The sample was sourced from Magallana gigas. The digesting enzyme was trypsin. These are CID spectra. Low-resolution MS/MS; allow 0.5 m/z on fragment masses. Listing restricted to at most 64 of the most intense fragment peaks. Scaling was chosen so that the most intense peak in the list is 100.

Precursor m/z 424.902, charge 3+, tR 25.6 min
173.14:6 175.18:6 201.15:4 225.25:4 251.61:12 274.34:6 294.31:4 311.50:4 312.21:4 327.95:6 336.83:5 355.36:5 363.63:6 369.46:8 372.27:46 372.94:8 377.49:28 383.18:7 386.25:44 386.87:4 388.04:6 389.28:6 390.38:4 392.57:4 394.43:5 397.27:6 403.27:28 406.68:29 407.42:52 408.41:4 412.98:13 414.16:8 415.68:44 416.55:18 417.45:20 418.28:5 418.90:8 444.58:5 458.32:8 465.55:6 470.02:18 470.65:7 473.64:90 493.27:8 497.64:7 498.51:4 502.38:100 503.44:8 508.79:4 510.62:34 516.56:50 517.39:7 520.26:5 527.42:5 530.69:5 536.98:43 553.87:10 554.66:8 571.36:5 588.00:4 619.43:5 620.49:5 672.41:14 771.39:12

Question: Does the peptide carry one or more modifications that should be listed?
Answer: No modification to report.

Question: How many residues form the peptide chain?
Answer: It contains 11 residues.

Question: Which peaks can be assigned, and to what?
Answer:
- 175.18: y1
- 274.34: y2
- 403.27: y3
- 502.38: y4
- 251.61: y4^2+
- 415.68: y7^2+
- 536.98: y9^2+
- 201.15: b2
- 672.41: b6
- 336.83: b6^2+
- 771.39: b7
- 386.25: b7^2+
- 377.49: b7-H2O^2+
- 173.14: a2
- 418.90: precursor-H2O^3+
- 503.44: y4 13C

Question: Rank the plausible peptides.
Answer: SLNKNDVVEVR
Assignment confidence: 99%

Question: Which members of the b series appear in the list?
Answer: b2, b6 and b7.

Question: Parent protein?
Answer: SAGA-associated factor 11 homolog (CGI_10026448, K1RJM8), residues 3218 to 3228; it is shared, with other genes numbering 2.

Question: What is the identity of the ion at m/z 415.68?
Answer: That's y7^2+ at m/z 415.68, in other words the last 7 residues (NDVVEVR), charge 2+.

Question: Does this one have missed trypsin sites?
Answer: Count: 1. Location: after K4.